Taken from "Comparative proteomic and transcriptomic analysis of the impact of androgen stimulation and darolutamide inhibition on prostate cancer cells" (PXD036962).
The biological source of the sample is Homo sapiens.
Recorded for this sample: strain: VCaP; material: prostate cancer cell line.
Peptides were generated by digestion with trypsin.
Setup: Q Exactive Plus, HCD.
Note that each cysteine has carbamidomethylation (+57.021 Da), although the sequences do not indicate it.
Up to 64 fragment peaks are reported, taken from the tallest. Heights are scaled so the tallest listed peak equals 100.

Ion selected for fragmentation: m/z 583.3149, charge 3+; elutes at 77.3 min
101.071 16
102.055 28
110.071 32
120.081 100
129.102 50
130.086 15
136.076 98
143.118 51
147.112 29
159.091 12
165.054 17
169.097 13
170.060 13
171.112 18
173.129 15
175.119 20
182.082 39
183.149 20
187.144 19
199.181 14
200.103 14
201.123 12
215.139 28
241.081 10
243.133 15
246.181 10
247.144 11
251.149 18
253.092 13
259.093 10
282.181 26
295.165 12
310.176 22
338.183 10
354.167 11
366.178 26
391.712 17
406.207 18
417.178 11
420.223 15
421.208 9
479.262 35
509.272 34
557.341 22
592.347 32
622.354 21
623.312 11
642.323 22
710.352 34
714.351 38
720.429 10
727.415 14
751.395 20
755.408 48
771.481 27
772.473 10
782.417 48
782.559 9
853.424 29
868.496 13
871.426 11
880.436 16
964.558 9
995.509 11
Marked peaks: Imm-Q at 101.071, Imm-E at 102.055, Imm-H at 110.071, y1-H2O at 129.102, y1-NH3 at 130.086, Imm-Y at 136.076, y1 at 147.112, b2 at 251.149, y2 at 310.176, a3 at 338.183, b3 at 366.178, y3-H2O at 420.223, y3-NH3 at 421.208, b4 at 479.262, y4 at 509.272, b5 at 592.347, y5 at 622.354, a6 at 727.415, y6 at 751.395, b6 at 755.408, b7 at 868.496, y7 at 880.436
Proposed sequence: LHDLLYIEEIAQYK - 99%
PTMs: none | Explained intensity: 41% | Protein: Probable helicase with zinc finger domain (HELZ, P42694) | Taxon: Homo sapiens | Stretches of unproven order: L1-H2, A11-Q12